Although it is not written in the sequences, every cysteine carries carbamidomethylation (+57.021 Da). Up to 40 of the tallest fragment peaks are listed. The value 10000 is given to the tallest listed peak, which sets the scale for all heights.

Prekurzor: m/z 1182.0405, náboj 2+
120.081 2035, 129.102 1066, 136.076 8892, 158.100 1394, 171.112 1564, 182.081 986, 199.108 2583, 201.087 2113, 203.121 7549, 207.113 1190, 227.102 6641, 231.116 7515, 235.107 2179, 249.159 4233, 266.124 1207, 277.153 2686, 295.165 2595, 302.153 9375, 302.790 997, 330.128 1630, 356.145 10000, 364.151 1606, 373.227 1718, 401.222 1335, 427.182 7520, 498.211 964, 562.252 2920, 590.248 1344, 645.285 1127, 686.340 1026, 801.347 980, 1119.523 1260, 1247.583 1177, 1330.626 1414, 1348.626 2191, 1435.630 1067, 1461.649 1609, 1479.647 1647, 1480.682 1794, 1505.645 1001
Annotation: 182.081 y1 +Y, 295.165 y2 +L, 231.116 b2 +MV, 302.153 b3 +A, 401.222 b4 +V, 1119.523 b10, 1247.583 b11 +Q, 1348.626 b12 +T, 277.153 y2-H2O, 1330.626 b12-H2O, 203.121 a2, 373.227 a4, 171.112 int(VA), 199.108 int(PE-CO), 201.087 int(EA), 207.113 int(AY-CO), 227.102 int(PE), 235.107 int(AY), 266.124 int(HQ), 330.128 int(EEA), 356.145 int(PEE), 364.151 int(FDT), 427.182 int(PEEA), 498.211 int(HQTM), 590.248 int(PEEAY), 120.081 immonium F, 136.076 immonium Y
Best hit: MVAVFDTAFHQTMPEEAYLY (prob. 90%)
Formula: C109H155N23O32S2 | Monoisotopic mass: 2362.0650 Da | Precursor mass error: +0.6 ppm | Intensity explained: 81% | Cleavages seen: 8 of 19 | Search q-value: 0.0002 | Protein match: Acetate kinase (ackA, B4EZD9) | Position in protein: 145-164 | Taxon: Proteus mirabilis | Neutral mass: 2362.066 Da | Stretches of unproven order: M1-V2, F5-H10, M13-Y18

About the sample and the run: The study's record names Candida albicans and Proteus mirabilis HI4320. Sample conditions: strain: HI4320; medium: KBM cell culture medium; treatment: none (unconditioned medium); time: 5 h. Enzyme used for proteolysis: trypsin. Data acquired on Q Exactive HF.